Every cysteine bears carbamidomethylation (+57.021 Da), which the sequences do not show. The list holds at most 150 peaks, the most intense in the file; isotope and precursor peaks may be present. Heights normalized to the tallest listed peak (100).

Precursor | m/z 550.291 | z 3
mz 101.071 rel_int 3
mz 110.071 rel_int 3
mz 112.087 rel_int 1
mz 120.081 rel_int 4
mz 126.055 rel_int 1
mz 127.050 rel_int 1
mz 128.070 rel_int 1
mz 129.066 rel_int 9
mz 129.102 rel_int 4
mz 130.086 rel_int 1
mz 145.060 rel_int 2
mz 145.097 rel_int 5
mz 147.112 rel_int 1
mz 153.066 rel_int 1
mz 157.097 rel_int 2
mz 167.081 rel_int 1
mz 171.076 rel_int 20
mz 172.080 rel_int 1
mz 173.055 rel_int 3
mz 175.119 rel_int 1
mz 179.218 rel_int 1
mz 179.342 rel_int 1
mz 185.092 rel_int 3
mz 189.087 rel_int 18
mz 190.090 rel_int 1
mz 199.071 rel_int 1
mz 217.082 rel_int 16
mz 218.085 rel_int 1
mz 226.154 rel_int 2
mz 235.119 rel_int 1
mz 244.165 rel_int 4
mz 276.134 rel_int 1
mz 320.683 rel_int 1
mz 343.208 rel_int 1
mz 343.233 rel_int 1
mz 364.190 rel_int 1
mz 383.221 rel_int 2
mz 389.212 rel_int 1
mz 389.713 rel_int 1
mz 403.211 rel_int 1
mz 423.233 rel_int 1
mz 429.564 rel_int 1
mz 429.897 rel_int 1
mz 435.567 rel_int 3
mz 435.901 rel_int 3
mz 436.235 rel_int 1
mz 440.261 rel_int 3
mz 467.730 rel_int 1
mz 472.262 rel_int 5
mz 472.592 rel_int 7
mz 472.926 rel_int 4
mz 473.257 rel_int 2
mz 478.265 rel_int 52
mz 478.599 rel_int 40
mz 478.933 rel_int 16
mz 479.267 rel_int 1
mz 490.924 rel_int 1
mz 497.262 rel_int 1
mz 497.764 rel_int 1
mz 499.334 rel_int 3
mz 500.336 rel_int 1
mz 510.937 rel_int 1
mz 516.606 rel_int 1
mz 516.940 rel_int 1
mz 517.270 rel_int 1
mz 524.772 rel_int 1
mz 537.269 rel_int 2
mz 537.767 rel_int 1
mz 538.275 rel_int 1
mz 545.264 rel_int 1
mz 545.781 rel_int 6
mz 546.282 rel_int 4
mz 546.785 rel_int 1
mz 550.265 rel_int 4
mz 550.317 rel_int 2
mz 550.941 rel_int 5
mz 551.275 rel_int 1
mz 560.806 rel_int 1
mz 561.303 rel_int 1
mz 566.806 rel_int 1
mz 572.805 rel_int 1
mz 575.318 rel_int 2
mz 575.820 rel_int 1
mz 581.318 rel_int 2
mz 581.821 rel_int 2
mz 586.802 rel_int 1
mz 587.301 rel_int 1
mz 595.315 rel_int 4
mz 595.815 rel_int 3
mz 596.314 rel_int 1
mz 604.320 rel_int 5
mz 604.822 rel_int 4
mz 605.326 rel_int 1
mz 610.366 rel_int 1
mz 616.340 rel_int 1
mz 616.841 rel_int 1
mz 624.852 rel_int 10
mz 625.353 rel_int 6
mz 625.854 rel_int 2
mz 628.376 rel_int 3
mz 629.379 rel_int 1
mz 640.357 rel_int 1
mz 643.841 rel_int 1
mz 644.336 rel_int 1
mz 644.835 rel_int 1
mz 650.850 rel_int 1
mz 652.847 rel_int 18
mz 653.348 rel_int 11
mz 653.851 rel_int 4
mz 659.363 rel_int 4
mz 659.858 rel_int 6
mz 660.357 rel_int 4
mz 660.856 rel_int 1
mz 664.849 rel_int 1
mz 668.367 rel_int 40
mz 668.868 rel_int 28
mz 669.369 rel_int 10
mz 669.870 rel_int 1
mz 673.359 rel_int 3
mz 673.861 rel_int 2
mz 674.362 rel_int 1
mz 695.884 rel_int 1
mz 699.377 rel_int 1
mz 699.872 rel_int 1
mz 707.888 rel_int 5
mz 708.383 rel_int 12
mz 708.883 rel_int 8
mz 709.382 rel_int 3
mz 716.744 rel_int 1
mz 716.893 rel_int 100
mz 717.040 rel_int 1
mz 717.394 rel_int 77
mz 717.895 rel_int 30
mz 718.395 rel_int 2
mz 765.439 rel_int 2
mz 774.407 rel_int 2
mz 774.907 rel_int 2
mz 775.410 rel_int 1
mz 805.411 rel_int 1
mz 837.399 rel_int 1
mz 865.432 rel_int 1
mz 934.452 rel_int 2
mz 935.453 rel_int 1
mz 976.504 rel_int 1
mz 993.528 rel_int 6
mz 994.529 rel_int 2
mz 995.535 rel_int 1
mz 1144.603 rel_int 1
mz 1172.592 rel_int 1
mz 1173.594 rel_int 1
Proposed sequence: TDPSVRPMHERVPK (high, 99%)
Modified residues: none
Chemical formula: C70H117N23O21S
Calculated monoisotopic mass: 1647.8515 Da
Bond coverage: 12 of 13
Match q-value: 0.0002
Organism: Homo sapiens
Precursor neutral mass: 1647.851 Da
Stretches of unproven order: P7-M8
Interpreted peaks: 110.07 immonium H; 112.09 immonium R-NH3; 129.10 y1-H2O; 130.09 y1-NH3; 147.11 y1; 157.10 int. PS-CO; 167.08 int. PS-H2O; 185.09 int. PS; 189.09 a2; 190.09 a2 M+1; 199.07 b2-H2O; 217.08 b2; 218.09 b2 M+1; 226.15 y2-H2O; 244.17 y2; 343.21 int. SVR; 343.23 y3; 383.22 y6++; 440.26 int. PSVR; 478.27 y12+++; 478.60 y12+++ M+1; 478.93 y12+++ M+2; 479.27 y12+++ M+3; 497.26 y8++; 497.76 y8++ M+1; 499.33 y4; 500.34 y4 M+1; 516.61 y13+++; 516.94 y13+++ M+1; 517.27 y13+++ M+2; 566.81 y9-NH3++; 575.32 y9++; 575.82 y9++ M+1; 610.37 y5-H2O; 616.34 y10-NH3++; 616.84 y10-NH3++ M+1; 624.85 y10++; 625.35 y10++ M+1; 625.85 y10++ M+2; 628.38 y5; 629.38 y5 M+1; 659.36 y11-H2O++; 659.86 y11-NH3++; 660.36 y11-NH3++ M+1; 660.86 y11-NH3++ M+2; 668.37 y11++; 668.87 y11++ M+1; 669.37 y11++ M+2; 669.87 y11++ M+3; 707.89 y12-H2O++; 708.38 y12-NH3++; 708.88 y12-NH3++ M+1; 709.38 y12-NH3++ M+2; 716.89 y12++; 717.39 y12++ M+1; 717.90 y12++ M+2; 718.40 y12++ M+3; 765.44 y6; 774.41 y13++; 774.91 y13++ M+1; 775.41 y13++ M+2; 976.50 y8-NH3; 993.53 y8; 994.53 y8 M+1; 995.54 y8 M+2

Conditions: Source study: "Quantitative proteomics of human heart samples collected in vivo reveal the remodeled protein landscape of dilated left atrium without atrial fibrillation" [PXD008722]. Taxon: Homo sapiens. Recorded for this sample: material: right atrium biopsy; clinical group: mitral valve regurgitation; fraction: 2. Protease used: trypsin. The instrument in this experiment was Q Exactive; ions were fragmented by HCD.